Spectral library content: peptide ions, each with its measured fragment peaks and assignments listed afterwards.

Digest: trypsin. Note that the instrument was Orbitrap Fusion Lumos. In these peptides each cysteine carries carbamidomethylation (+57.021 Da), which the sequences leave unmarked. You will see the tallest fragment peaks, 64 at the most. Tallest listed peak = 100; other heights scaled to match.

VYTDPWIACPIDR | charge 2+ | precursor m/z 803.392
136.075 43 immonium Y
143.117 5
147.112 6
157.133 4 internal IA-CO
159.091 9 immonium W
171.112 3
173.127 4
175.118 24 y1
178.305 4
183.148 5 internal PI-CO
185.091 4 internal DP-CO
185.128 4 internal IA
185.165 3
187.144 5
199.180 5
201.122 7 internal ID-CO
204.133 4
211.143 3 internal PI
213.085 3 internal DP
215.140 4
217.081 4 internal TD
229.119 4 internal ID
230.113 11
235.143 40 a2
247.107 4
256.144 10 internal PW-CO
262.150 6
263.139 21 b2
267.149 9
272.172 7
284.139 26 internal PW
362.132 4
390.201 4
397.223 8 internal PWI
399.171 4
411.188 6
440.257 4
479.210 4 b4
483.256 5 y4-NH3
486.205 4
500.282 14 y4
514.207 4
564.286 11 y9 2+
600.329 8
627.289 5
660.312 16 y5
731.350 58 y6
741.376 10
830.378 4
844.434 40 y7
859.391 8
944.421 3
955.447 4
1030.513 21 y8
1066.491 4
1127.568 100 y9
1198.559 5
1199.579 4
1242.593 9 y10
1292.577 5
1303.664 11
1311.621 4
1312.652 5
1343.639 14 y11
Reliability: secure